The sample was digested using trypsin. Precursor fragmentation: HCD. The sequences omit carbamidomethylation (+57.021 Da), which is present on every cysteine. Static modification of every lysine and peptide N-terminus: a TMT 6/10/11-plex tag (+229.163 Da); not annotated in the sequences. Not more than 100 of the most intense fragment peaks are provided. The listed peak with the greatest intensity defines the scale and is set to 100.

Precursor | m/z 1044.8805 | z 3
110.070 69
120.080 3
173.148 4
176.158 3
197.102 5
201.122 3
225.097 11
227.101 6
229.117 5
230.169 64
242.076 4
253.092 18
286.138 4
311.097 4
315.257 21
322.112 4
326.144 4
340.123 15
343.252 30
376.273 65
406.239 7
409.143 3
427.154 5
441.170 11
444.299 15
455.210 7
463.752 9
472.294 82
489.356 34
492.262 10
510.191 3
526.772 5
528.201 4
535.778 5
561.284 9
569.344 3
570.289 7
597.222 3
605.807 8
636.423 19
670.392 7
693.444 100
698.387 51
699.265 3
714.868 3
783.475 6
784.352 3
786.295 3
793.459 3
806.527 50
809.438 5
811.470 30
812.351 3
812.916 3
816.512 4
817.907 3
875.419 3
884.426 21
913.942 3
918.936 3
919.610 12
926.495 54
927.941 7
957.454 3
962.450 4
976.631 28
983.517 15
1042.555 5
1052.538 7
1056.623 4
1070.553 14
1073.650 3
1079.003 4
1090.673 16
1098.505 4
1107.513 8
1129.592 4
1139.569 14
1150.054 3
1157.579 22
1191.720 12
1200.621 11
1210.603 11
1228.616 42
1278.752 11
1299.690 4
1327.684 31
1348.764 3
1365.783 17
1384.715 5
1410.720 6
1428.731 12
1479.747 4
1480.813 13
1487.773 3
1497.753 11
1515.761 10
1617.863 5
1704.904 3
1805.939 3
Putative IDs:
- IEPELDGSSAVTSHDSSTNGLIGFIK - almost certain
Modifications: only the fixed ones
Formula: C131[13C]8H224N32[15N]2O47
Error: -6.2 ppm
Matched intensity: 90%
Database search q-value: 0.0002
Observed mass: 3131.620 Da
Assigned peaks: immonium H = 110.07, immonium F = 120.08, int. SH-28 = 197.10, int. VT = 201.12, int. SH = 225.10, int. EP = 227.10, int. LD = 229.12, tag ion = 230.17, int. HD = 253.09, int. LDG = 286.14, a1 = 315.26, int. SHD-18 = 322.11, int. TSH = 326.14, int. SHD = 340.12, b1 = 343.25, y1 = 376.27, int. SHDS = 427.15, int. TSHD = 441.17, a2 = 444.30, int. PELD = 455.21, b2 = 472.29, y2 = 489.36, b3 = 569.34, y3 = 636.42, a4 = 670.39, y4 = 693.44, b4 = 698.39, a5 = 783.48, b5-18 = 793.46, y5 = 806.53, y13(2+) = 809.44, b5 = 811.47, b14-18(2+) = 817.91, b15-18(2+) = 875.42, b15(2+) = 884.43, b16-18(2+) = 918.94, y6 = 919.61, b6 = 926.50, b16(2+) = 927.94, b17-18(2+) = 962.45, y7 = 976.63, b7 = 983.52, a8 = 1042.56, b8-18 = 1052.54, b8 = 1070.55, y8-17 = 1073.65, b19(2+) = 1079.00, y8 = 1090.67, b20-18(2+) = 1098.51, b20(2+) = 1107.51, a9 = 1129.59, b9-18 = 1139.57, b9 = 1157.58, y9 = 1191.72, a10 = 1200.62, b10-18 = 1210.60, b10 = 1228.62, y10 = 1278.75, a11 = 1299.69, b11 = 1327.68, y11-17 = 1348.76, y11 = 1365.78, b12-18 = 1410.72, b12 = 1428.73, y12 = 1480.81, a13 = 1487.77, b13-18 = 1497.75, b13 = 1515.76, y13 = 1617.86, y14 = 1704.90, y15 = 1805.94